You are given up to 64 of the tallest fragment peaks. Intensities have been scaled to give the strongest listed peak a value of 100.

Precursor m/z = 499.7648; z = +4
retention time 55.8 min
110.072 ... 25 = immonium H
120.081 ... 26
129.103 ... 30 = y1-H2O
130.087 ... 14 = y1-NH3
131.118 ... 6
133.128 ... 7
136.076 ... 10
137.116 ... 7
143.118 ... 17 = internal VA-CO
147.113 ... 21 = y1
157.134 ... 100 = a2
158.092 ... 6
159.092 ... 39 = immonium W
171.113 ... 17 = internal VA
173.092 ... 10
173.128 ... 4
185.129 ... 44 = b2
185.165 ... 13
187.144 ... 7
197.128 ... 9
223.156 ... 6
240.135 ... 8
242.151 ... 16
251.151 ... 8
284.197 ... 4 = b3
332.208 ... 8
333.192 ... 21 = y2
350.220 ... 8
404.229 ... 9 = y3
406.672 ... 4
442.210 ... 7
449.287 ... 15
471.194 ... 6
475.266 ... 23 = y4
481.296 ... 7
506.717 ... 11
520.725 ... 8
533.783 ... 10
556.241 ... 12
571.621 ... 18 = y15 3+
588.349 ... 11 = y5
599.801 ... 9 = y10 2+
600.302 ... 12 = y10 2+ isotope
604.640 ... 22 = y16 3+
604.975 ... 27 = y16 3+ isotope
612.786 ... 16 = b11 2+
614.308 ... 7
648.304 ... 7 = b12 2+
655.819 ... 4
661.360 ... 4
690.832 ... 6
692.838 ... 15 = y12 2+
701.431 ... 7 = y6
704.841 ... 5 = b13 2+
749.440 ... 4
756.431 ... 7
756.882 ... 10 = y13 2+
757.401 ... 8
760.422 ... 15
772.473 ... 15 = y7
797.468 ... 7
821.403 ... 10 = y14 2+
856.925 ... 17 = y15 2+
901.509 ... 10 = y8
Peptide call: ALVAEKADC[Carbamidomethyl]HEALLAAWK
Match confidence: 0.99
PTMs: carbamidomethylation on C9 | Elemental formula: C89H142N24O26S | Calculated monoisotopic mass: 1995.0248 Da | Explained intensity: 66% | Taxon: Homo sapiens

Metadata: Derived from Homo sapiens. The sample: extract: whole proteome; method: triplex SILAC (light/medium/heavy), basic reversed-phase fractionation, Q Exactive; silac mix: light DMSO, medium lenalidomide 1 uM, heavy lenalidomide 10 uM; fraction: 11. Proteins were digested with trypsin. Fragmentation: HCD.